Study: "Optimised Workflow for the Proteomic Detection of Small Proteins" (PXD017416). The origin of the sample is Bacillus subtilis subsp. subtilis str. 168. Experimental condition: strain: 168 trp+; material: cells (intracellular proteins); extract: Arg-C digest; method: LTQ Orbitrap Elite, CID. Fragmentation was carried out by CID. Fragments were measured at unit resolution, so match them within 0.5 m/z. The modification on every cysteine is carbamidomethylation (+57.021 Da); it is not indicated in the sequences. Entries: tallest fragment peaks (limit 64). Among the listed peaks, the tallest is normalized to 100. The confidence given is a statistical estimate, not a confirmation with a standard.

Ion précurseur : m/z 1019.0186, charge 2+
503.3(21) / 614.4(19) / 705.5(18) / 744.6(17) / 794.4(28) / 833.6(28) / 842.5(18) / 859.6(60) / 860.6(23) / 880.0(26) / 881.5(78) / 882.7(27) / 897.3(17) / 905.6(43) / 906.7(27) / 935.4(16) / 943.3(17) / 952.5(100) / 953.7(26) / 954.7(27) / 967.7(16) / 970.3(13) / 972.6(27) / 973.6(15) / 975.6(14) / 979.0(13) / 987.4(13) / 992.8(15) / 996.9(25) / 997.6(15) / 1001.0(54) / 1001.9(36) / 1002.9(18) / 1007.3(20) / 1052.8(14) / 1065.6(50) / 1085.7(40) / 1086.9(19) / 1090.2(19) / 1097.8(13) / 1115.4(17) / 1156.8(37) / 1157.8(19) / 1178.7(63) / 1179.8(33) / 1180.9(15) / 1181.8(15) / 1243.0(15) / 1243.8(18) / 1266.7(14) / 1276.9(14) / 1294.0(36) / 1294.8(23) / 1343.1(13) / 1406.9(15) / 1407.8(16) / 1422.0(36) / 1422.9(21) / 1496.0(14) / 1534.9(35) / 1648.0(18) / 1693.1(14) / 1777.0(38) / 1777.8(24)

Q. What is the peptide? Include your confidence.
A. KDTGTIQDLLASYQLENK (99%)

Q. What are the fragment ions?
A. b5+ or y4+ 503.3, y5-NH3+ 614.4, y6+ 794.4, b8-NH3+ 842.5, b8+ 859.6, b8+ isotope 860.6, y7+ 881.5, y7+ isotope 882.7, y8+ 952.5, y8+ isotope 953.7, b9+ 972.6, b9+ isotope 973.6, y9+ 1065.6, b10+ 1085.7, b10+ isotope 1086.9, b11+ 1156.8, b11+ isotope 1157.8, y10+ 1178.7, y10+ isotope 1179.8, b12+ 1243.8, y11+ 1294.0, y11+ isotope 1294.8, b13+ 1406.9, b13+ isotope 1407.8, y12+ 1422.0, y12+ isotope 1422.9, y13+ 1534.9, b15+ 1648.0, y15+ 1693.1, b16+ 1777.0

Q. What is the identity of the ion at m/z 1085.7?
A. That peak, m/z 1085.7, is b10+: the first 10 residues (KDTGTIQDLL), charge 1+.